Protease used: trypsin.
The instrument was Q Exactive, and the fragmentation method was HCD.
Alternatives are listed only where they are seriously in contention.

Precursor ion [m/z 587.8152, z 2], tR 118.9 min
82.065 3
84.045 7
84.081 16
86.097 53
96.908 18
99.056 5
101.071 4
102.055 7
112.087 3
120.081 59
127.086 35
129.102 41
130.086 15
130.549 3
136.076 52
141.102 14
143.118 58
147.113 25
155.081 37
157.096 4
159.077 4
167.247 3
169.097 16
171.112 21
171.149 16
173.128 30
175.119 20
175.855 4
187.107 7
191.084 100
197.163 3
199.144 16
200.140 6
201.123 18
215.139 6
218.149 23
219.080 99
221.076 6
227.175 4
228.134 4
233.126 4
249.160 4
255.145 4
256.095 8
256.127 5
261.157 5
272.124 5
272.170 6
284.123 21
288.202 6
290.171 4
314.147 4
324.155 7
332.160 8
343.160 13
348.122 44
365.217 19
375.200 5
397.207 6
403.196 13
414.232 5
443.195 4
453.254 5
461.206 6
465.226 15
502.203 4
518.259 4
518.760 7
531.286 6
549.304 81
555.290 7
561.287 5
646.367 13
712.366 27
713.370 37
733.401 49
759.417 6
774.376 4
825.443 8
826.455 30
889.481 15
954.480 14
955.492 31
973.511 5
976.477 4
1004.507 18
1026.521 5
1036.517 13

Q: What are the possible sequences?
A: {"AVDGVSFQVPR": 0.99}

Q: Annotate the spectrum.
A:
84.045 → Q-NH3 immonium
101.071 → Q immonium
112.087 → R-NH3 immonium
120.081 → F immonium
143.118 → a2
171.112 → b2
175.119 → y1
255.145 → y2-NH3
272.170 → y2
343.160 → b4
646.367 → y5
733.401 → y6
889.481 → y8
1004.507 → y9
Looks chimeric with: M(ox)AELYPSFAK, 2+, precursor 586.78. Ions: y1 147.113, y2 218.149, b2 219.080, b3 348.122, y3 365.217, b4 461.206, y5 549.304, y6 712.366, y7 825.443